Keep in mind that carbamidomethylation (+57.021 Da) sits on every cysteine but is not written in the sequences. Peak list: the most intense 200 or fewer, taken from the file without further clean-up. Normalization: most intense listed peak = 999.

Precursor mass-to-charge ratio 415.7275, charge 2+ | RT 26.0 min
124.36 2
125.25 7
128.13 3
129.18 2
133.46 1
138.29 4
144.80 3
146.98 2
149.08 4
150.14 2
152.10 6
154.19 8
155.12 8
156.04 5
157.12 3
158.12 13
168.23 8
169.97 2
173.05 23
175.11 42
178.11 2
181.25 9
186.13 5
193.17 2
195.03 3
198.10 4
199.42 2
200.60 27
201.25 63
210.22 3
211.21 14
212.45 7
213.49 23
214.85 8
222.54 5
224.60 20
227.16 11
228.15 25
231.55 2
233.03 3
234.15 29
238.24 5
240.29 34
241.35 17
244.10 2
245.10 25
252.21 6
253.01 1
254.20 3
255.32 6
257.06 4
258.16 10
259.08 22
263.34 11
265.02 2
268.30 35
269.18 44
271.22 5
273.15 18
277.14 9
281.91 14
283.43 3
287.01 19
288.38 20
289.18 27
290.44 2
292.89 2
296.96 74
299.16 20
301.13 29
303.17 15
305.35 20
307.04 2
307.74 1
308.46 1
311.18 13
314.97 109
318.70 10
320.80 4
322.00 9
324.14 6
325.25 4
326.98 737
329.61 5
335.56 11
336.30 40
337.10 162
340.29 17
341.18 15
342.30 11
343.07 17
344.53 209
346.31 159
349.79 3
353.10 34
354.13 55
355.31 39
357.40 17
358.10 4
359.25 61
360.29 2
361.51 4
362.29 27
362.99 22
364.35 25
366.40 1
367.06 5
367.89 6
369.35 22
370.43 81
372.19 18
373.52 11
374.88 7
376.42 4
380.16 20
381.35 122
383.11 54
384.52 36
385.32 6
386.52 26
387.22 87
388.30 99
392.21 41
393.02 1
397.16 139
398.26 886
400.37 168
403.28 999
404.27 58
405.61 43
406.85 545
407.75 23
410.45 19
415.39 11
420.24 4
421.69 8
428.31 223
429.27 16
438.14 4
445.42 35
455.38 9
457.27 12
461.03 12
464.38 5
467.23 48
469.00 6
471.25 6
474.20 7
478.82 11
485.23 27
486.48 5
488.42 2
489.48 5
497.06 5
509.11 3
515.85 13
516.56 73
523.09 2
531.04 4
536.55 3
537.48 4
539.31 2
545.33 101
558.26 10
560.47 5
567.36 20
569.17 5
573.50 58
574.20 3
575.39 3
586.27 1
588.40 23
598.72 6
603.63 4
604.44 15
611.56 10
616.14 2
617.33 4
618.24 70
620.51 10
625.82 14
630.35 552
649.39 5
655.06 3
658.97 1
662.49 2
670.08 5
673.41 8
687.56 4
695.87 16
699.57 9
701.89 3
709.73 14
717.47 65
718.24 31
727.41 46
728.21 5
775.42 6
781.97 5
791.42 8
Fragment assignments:
| m/z | ion |
|---|---|
| 175.11 | y1 |
| 201.25 | b2 |
| 289.18 | y2 |
| 400.37 | a4 |
| 403.28 | y3 |
| 404.27 | y3 isotope |
| 406.85 | parent-H2O^2+ |
| 428.31 | b4 |
| 429.27 | b4 isotope |
| 630.35 | y5 |
| 717.47 | y6 |
Top candidate: LSNLNNR, 50% / ISNLNNR, 50%
Mass alone cannot separate the I and L versions.
Observed mass: 829.440 Da

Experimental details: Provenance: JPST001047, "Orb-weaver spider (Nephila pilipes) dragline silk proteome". Sample source (organism): Nephila pilipes. Proteins were digested with trypsin. The instrument was LTQ Orbitrap. Fragments were measured at unit resolution, so match them within 0.5 m/z.